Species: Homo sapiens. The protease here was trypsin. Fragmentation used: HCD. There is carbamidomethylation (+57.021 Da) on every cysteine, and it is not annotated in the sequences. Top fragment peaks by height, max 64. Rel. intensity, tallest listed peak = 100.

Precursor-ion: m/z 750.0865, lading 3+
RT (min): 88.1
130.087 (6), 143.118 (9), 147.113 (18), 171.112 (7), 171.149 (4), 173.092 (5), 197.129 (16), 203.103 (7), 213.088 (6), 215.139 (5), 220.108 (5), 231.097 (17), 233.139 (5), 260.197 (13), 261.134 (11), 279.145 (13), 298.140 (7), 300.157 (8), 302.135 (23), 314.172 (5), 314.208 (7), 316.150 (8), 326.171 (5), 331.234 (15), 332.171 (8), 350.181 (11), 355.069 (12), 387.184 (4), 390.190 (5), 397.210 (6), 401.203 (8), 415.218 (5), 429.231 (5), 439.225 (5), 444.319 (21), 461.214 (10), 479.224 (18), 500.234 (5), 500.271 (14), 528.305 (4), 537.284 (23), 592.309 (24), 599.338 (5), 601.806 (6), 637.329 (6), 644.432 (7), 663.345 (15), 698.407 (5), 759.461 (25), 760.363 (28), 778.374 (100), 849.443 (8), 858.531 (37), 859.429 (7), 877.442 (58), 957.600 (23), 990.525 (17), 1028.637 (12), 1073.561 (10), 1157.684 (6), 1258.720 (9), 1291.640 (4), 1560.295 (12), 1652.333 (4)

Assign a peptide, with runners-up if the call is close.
{"[Acetyl]-VHAELADVLTEAVVDSILAIK": 0.99}

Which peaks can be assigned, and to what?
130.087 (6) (y1-NH3), 143.118 (9) (internal AV-CO), 147.113 (18) (y1), 171.112 (7) (internal AV), 171.149 (4) (unknown), 173.092 (5) (unknown), 197.129 (16) (internal LT-H2O), 203.103 (7) (internal TE-CO), 213.088 (6) (internal TE-H2O), 215.139 (5) (internal LT), 220.108 (5) (unknown), 231.097 (17) (internal TE), 233.139 (5) (unknown), 260.197 (13) (y2), 261.134 (11) (b2-H2O), 279.145 (13) (b2), 298.140 (7) (internal DSI-H2O), 300.157 (8) (internal LAD), 302.135 (23) (internal TEA), 314.172 (5) (internal AEL), 314.208 (7) (y3-NH3), 316.150 (8) (internal DSI), 326.171 (5) (unknown), 331.234 (15) (y3), 332.171 (8) (unknown), 350.181 (11) (b3), 355.069 (12) (unknown), 387.184 (4) (unknown), 390.190 (5) (unknown), 397.210 (6) (unknown), 401.203 (8) (internal TEAV), 415.218 (5) (internal LTEA), 429.231 (5) (internal DVLT), 439.225 (5) (b8^2+), 444.319 (21) (y4), 461.214 (10) (b4-H2O), 479.224 (18) (b4), 500.234 (5) (unknown), 500.271 (14) (unknown), 528.305 (4) (unknown), 537.284 (23) (b10-H2O^2+), 592.309 (24) (b5), 599.338 (5) (unknown), 601.806 (6) (b11-H2O^2+), 637.329 (6) (b12-H2O^2+), 644.432 (7) (y6), 663.345 (15) (b6), 698.407 (5) (unknown), 759.461 (25) (y7), 760.363 (28) (b7-H2O), 778.374 (100) (b7), 849.443 (8) (a8), 858.531 (37) (y8), 859.429 (7) (b8-H2O), 877.442 (58) (b8), 957.600 (23) (y9), 990.525 (17) (b9), 1028.637 (12) (y10), 1073.561 (10) (b10-H2O), 1157.684 (6) (y11), 1258.720 (9) (y12), 1291.640 (4) (unknown), 1560.295 (12) (unknown), 1652.333 (4) (unknown)

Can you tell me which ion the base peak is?
m/z 778.374 is labelled b7, which refers to the first 7 residues (VHAELAD), charge 1+.

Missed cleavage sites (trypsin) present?
There are none.

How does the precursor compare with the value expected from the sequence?
Calc. m/z 750.0860, error +0.6 ppm.